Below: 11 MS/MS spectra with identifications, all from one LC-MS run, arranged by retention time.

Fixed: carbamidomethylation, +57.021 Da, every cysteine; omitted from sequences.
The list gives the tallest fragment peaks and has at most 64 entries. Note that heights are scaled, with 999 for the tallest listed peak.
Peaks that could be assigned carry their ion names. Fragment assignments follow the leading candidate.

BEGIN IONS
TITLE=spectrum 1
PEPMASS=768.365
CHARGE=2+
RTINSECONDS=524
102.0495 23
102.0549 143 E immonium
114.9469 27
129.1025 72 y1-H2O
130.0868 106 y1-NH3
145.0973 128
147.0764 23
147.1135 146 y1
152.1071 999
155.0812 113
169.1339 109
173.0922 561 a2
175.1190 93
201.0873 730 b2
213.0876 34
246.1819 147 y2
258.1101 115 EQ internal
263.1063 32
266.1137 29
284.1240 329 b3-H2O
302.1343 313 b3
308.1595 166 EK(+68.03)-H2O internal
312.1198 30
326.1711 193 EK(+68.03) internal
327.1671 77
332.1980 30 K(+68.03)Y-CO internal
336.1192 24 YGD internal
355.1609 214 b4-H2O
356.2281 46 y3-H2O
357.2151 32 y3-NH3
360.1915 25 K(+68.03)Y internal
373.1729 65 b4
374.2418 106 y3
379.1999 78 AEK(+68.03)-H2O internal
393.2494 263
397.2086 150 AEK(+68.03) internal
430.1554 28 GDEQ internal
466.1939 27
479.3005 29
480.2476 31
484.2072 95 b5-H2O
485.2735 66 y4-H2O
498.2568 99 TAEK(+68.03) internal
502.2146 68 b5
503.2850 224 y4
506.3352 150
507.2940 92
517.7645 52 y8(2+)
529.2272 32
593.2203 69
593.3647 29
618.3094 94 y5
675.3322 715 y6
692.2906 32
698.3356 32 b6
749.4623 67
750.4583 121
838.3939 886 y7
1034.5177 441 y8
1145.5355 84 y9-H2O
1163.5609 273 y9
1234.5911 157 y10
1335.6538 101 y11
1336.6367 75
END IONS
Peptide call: AETAEK(+68.03)YGDEQVK (secure)

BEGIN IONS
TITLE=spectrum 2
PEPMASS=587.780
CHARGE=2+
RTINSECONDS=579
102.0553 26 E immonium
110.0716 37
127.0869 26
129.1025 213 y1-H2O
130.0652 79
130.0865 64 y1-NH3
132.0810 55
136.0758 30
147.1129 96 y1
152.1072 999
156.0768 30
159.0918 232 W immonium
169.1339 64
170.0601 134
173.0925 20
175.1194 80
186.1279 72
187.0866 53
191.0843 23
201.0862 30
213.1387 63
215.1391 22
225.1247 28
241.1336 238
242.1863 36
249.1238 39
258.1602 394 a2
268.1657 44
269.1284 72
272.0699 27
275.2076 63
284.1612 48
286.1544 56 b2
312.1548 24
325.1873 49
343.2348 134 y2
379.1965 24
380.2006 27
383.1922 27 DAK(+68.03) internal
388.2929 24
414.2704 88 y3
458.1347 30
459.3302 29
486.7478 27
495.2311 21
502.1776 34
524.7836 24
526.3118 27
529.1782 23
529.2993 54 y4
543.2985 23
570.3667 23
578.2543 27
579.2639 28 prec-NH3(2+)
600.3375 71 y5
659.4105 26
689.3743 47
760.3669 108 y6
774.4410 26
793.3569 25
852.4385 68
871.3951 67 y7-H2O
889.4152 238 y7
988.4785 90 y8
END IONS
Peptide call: WVECADAK(+68.03)K (secure)

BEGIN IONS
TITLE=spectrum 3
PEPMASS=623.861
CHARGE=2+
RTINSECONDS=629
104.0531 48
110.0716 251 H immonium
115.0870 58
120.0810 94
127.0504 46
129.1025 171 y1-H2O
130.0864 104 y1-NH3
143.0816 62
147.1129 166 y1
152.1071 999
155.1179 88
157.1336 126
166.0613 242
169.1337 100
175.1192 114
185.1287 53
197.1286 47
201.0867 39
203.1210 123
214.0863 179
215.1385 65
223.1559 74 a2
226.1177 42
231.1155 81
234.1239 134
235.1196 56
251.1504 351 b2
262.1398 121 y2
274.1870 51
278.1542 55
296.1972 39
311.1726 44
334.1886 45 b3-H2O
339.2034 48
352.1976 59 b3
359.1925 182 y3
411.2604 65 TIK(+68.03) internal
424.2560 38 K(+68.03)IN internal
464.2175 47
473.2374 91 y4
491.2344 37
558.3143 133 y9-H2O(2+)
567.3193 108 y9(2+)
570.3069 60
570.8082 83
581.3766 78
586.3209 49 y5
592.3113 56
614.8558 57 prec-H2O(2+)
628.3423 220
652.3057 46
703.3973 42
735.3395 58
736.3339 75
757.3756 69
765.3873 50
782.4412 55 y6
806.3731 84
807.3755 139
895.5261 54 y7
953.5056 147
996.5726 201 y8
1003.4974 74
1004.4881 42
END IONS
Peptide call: IHTIK(+68.03)INPDK (secure)

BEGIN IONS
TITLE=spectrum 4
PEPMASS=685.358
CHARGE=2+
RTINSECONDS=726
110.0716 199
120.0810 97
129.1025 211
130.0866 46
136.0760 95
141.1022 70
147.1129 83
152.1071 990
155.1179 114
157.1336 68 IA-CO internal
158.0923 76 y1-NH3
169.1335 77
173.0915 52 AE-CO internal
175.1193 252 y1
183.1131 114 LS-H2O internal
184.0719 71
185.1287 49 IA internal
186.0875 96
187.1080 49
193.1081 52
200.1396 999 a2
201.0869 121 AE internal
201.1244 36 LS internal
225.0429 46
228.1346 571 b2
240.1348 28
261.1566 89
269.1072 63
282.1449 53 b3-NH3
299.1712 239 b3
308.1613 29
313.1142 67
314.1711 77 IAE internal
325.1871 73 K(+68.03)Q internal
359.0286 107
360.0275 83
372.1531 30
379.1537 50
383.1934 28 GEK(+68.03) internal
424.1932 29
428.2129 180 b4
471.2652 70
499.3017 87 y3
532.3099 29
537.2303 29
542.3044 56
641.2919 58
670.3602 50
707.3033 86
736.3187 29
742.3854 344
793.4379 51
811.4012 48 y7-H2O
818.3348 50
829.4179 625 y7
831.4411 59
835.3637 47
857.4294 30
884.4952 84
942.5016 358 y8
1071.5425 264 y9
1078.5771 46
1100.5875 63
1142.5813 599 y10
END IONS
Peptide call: NIAELSGGEK(+68.03)QR (secure)

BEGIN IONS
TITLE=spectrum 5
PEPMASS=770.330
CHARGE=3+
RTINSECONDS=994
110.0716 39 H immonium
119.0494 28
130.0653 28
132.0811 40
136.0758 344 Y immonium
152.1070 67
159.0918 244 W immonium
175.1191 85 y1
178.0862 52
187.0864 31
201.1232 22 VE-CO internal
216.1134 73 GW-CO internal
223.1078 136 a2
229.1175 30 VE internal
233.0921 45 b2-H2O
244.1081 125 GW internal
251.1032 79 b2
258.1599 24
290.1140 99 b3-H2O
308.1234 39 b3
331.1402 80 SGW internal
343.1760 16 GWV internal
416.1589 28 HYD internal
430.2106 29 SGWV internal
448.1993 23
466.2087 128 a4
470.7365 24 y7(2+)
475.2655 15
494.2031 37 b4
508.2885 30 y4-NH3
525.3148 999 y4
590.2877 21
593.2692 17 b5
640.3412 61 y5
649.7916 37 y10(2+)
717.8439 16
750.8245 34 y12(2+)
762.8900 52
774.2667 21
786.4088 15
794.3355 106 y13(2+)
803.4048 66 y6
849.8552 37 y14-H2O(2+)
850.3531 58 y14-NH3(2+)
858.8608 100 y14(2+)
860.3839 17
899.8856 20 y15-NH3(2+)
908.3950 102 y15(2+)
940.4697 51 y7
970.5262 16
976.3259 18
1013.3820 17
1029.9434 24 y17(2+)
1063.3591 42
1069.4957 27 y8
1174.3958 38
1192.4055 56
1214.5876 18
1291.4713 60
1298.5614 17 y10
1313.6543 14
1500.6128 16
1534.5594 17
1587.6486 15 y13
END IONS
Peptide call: YSGWVESSDNDEHYDPGK(+68.03)R (secure)

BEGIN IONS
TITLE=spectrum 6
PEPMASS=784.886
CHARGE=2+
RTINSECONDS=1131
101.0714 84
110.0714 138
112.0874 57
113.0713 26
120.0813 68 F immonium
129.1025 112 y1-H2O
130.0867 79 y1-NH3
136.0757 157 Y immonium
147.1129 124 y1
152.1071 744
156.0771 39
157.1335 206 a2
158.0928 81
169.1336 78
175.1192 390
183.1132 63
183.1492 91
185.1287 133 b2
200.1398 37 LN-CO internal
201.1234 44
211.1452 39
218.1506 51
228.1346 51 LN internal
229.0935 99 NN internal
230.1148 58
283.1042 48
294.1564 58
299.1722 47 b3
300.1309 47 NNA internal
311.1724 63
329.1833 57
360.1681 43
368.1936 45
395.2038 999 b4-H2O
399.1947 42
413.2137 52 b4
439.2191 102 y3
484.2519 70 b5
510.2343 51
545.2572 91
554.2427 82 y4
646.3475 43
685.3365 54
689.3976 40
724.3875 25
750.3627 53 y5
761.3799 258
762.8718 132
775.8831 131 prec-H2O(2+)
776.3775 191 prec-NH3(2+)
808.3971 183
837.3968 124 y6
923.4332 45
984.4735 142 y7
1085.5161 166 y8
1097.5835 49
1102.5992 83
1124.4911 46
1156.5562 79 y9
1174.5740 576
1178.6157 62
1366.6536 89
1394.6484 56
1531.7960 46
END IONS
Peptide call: ALNNATFSK(+68.03)DYEK (secure)

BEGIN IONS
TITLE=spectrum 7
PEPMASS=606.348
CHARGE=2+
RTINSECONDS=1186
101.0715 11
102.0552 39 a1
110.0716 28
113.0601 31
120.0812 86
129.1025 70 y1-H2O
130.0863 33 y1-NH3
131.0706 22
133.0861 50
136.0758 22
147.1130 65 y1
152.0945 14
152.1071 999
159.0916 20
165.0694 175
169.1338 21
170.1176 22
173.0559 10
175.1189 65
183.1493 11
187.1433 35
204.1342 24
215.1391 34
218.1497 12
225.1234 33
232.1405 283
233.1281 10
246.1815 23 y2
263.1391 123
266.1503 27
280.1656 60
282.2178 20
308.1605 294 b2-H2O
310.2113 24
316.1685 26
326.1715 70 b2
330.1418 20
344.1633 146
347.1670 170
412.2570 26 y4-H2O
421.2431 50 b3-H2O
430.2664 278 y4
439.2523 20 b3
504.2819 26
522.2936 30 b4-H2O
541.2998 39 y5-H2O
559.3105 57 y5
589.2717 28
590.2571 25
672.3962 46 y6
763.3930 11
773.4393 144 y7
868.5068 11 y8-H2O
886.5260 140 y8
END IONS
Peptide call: EK(+68.03)LTIEPSVK (secure)

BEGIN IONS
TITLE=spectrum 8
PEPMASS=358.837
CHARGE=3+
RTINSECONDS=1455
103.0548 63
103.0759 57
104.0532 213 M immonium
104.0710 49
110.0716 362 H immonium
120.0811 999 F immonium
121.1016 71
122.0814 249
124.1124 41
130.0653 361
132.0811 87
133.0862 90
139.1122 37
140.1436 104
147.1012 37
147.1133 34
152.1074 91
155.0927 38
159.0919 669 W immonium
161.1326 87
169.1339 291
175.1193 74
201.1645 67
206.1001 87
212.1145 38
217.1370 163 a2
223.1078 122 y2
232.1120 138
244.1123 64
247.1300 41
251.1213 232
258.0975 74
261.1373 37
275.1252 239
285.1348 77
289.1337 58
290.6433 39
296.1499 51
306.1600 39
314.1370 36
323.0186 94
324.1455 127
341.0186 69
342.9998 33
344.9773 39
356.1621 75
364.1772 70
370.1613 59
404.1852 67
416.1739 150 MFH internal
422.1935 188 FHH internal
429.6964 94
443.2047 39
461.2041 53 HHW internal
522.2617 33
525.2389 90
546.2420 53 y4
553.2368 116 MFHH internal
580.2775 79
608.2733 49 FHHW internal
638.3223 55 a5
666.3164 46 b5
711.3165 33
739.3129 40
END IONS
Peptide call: LMFHHWFG (probable)

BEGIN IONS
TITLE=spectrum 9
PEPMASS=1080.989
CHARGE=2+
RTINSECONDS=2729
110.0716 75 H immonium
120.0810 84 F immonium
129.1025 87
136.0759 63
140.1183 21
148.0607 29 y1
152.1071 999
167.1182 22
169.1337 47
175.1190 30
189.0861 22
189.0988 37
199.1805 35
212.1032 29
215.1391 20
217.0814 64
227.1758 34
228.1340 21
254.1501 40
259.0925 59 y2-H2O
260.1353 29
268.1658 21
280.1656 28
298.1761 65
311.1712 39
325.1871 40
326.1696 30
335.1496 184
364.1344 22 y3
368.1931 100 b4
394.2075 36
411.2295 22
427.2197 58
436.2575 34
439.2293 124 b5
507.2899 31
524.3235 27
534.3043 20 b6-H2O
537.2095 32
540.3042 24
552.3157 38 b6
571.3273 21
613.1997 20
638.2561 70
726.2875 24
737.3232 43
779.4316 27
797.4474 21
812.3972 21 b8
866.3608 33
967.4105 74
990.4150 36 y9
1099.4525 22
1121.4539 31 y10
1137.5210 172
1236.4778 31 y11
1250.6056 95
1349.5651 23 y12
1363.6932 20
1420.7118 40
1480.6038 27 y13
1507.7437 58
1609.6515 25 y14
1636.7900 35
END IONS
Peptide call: GGGK(+68.03)ALEMIDMHGGDLFSEE (probable)

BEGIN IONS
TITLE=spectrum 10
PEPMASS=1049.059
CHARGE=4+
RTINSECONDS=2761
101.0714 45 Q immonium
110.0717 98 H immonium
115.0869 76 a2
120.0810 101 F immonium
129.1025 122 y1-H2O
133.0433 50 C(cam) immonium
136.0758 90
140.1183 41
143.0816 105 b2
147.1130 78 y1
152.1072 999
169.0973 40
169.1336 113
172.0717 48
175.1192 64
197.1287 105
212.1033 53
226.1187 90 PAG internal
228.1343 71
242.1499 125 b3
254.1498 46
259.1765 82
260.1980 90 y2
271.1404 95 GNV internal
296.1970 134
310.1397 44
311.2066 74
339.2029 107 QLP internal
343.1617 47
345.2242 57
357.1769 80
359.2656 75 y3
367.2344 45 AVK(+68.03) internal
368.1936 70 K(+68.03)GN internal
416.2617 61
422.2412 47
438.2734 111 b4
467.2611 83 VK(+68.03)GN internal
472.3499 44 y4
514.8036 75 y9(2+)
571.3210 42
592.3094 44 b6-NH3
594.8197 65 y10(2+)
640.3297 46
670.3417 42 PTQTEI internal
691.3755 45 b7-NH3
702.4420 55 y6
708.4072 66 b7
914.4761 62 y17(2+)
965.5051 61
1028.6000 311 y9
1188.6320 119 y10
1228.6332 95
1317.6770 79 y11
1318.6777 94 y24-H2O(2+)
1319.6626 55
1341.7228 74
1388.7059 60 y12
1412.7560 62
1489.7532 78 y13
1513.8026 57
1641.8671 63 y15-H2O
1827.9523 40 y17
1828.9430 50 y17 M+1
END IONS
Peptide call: AAVK(+68.03)GNVINLSLGFSHPVDHQLPAGITAECPTQTEIVLK (probable)

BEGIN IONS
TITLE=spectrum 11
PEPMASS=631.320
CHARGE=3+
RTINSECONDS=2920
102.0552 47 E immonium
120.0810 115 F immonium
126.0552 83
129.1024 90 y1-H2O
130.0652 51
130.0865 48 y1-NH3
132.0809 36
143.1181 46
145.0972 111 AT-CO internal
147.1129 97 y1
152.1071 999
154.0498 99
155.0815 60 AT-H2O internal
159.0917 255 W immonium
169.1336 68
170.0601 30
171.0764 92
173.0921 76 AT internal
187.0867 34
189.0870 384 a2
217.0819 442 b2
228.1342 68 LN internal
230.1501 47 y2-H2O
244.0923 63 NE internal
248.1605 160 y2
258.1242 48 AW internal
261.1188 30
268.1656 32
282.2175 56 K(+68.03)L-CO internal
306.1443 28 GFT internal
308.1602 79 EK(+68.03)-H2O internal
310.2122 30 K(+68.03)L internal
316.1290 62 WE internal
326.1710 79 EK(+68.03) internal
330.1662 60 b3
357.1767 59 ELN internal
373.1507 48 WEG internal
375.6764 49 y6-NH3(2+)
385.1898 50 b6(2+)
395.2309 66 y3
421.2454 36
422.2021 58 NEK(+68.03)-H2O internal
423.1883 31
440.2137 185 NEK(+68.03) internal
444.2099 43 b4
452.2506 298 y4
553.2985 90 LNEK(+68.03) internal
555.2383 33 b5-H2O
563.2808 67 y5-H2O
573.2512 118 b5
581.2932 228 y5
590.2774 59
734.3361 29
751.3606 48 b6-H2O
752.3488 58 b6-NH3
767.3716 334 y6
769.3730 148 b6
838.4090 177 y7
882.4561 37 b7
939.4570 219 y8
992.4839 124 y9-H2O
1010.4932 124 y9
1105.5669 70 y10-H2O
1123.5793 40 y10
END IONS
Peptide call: SELNEK(+68.03)LATAWEGFTK (secure)

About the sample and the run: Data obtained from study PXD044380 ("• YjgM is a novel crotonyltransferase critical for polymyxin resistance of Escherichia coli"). The sample comes from Escherichia coli. Recorded for this sample: material: whole-cell protein; genotype: wild type; extract: crotonyl-lysine peptide enrichment. Proteins were subjected to digestion with trypsin. The spectra come from Q Exactive, and fragmentation was by HCD.